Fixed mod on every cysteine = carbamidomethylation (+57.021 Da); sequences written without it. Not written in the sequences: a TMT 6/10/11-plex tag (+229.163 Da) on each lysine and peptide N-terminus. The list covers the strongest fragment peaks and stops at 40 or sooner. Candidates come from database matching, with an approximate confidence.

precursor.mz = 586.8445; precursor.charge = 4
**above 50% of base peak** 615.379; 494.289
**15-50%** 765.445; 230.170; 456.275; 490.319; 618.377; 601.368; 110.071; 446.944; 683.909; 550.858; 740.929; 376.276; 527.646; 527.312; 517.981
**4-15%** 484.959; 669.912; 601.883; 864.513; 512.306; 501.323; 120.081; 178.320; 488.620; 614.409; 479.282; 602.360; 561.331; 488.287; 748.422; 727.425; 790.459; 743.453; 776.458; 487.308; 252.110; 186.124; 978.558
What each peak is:
  110.071 Imm-H
  120.081 Imm-F
  230.170 intact tag
  252.110 int HN
  376.276 y_1
  456.275 b_8 3+
  487.308 int EK
  490.319 y_2
  494.289 b_9 3+
  501.323 b_3
  527.312 b_10 3+
  527.646 b_10 3+ M+1
  550.858 b_6 2+
  614.409 b_4
  615.379 b_7 2+
  618.377 y_3
  683.909 b_8 2+
  740.929 b_9 2+
  743.453 b_5
  748.422 y_4-NH3
  765.445 y_4
  790.459 b_10 2+
  864.513 y_5
  978.558 y_6
Call: IGTLEKEHNVFQNK
Chance of being right: 0.99
Molecular formula: C97[13C]12H177N24[15N]3O29
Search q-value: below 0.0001
Protein: Kinectin (KTN1, Q86UP2)
Precursor neutral mass: 2343.349 Da
Residues the ladder does not order: I1-T3

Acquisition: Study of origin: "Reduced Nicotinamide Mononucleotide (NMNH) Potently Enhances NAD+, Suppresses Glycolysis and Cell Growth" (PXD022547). Biological source: Homo sapiens. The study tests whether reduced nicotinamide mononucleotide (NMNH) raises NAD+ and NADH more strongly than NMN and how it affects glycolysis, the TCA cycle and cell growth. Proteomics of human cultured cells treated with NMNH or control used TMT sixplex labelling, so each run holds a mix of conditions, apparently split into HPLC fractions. Conditions of this sample: material: cultured cells. Protease: trypsin. MS2 spectra: HCD, acquired on Orbitrap Fusion Lumos.